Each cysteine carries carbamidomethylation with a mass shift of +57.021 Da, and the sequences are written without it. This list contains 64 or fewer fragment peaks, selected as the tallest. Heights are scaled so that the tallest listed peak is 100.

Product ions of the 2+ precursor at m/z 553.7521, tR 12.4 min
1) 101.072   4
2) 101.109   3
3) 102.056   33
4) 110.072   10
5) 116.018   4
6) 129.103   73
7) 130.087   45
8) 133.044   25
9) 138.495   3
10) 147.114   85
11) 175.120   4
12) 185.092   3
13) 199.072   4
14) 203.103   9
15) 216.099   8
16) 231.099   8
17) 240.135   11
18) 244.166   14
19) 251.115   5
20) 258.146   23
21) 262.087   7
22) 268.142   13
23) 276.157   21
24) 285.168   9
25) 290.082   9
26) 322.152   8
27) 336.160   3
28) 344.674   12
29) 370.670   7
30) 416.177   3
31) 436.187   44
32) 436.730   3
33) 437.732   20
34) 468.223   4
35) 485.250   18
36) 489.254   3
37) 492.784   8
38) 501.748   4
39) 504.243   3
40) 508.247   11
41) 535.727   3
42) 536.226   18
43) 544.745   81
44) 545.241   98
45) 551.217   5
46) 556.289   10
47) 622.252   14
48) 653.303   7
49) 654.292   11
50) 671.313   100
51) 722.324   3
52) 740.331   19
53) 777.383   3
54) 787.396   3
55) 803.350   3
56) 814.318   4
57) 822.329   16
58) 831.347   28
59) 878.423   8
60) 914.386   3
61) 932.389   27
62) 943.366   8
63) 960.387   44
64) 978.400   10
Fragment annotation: 101.07 -> a1, 101.11 -> immonium K, 102.06 -> immonium E, 129.10 -> y1-H2O, 130.09 -> y1-NH3, 133.04 -> immonium C(cam), 147.11 -> y1, 258.15 -> y2-H2O, 262.09 -> CE-CO internal, 268.14 -> b2-NH3, 276.16 -> y2, 285.17 -> b2, 290.08 -> CE internal, 336.16 -> b6++, 416.18 -> b7++, 436.19 -> y3, 468.22 -> b4-NH3, 485.25 -> b4, 544.75 -> prec-H2O++, 545.24 -> prec-NH3++, 551.22 -> y4, 556.29 -> b5, 622.25 -> y5, 653.30 -> b6-H2O, 654.29 -> b6-NH3, 671.31 -> b6, 803.35 -> a7, 814.32 -> b7-NH3, 822.33 -> y7, 831.35 -> b7, 932.39 -> a8, 943.37 -> b8-NH3, 960.39 -> b8
ID: QRAEADCEK [high, 99%]
Intensity explained: 79%
Source protein: Rac GTPase-activating protein 1 (RACGAP1, Q9H0H5)
Protein positions: 87-95
Taxon: Homo sapiens
Observed mass: 1105.490 Da
Residues the ladder does not order: Q1-R2, A3-E4

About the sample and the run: The analysed material came from Homo sapiens. The sample: material: cell line; clinical group: cervical cancer; strain: ME180. The enzyme used for digestion was trypsin. Dissociation method: HCD.